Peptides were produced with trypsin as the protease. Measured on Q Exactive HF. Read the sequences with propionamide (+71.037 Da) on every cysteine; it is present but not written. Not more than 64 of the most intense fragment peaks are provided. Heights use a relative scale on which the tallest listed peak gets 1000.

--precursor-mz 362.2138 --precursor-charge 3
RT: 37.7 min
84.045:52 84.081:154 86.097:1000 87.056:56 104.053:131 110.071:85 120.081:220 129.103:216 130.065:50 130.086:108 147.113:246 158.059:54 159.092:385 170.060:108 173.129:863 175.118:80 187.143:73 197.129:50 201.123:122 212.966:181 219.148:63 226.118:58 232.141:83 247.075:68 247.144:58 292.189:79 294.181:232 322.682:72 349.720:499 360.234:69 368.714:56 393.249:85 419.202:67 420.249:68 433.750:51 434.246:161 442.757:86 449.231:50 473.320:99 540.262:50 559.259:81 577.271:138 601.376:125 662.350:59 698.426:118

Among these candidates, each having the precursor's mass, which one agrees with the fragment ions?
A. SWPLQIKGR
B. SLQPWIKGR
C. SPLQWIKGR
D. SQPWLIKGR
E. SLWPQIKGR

SLWPQIKGR, labeled E.

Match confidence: confident
Fragment matches: y1 (175.12), y2 (232.14), y3 (360.23), y4 (473.32), y5 (601.38), y6 (698.43), y6(2+) (349.72), y7(2+) (442.76), b2 (201.12), y7-NH3(2+) (434.25), a2 (173.13), internal PQ (226.12), imm. Q-NH3 (84.05), imm. K-NH3 (84.08), imm. L/I (86.10), imm. W (159.09)